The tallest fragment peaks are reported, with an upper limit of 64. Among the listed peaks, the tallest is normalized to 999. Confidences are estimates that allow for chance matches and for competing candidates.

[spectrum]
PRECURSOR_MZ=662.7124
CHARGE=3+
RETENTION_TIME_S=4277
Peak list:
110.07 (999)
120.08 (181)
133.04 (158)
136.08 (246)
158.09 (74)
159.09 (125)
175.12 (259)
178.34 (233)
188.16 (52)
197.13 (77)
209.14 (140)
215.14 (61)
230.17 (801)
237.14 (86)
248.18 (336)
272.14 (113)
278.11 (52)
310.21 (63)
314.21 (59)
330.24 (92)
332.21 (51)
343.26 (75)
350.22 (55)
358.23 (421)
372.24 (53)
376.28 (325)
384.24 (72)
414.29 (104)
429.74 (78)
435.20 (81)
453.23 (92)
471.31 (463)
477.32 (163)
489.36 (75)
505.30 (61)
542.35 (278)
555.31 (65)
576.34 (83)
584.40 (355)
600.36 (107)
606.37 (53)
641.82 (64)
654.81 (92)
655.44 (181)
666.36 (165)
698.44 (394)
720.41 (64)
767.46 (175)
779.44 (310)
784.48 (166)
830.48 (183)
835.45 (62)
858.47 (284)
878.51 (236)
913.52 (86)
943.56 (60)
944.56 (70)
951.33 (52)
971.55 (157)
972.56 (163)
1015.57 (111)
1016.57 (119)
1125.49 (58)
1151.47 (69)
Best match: (+229.16)-QLLNC(+57.02)LHVITLYNR
Conf.: 99%
Modified residues: a TMT 6/10/11-plex tag on the N-terminus and carbamidomethylation on C5 | Molecular formula: C86[13C]4H149N24[15N]O23S | Precursor mass error: +3.5 ppm | Explained intensity: 64% | Backbone bonds with an ion: 10 of 13 | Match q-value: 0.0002 | Neutral mass: 1985.115 Da | Residues whose order the peaks leave open: T10-N13
Assigned peaks:
110.07: immonium H
133.04: immonium C(cam)
136.08: immonium Y
158.09: y1-NH3
175.12: y1
197.13: int(IT-H2O)
209.14: int(HV-CO)
215.14: int(IT)
230.17: whole tag
237.14: int(HV)
272.14: y2-NH3
278.11: int(YN)
314.21: int(VIT)
330.24: a1
358.23: b1
435.20: y3-NH3
471.31: b2
584.40: b3
666.36: y5
698.44: b4
779.44: y6
830.48: a5
858.47: b5
878.51: y7
943.56: a6
944.56: a6 isotope
971.55: b6
972.56: b6 isotope
1015.57: y8
1016.57: y8 isotope
Apparently also in the isolation window: (+229.16)-IAQLEEQLDNETK(+229.16) (3+), giving y1 376.28, b2 414.29, y2 477.32, b3 542.35, y3 606.37, b4 655.44, y4 720.41, b5 784.48, b6 913.52

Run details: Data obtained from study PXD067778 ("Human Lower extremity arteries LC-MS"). The biological material was derived from Homo sapiens. Recorded for this sample: material: lower extremity artery. Proteins were subjected to digestion with trypsin. Which instrument and fragmentation? TripleTOF 5600 and HCD.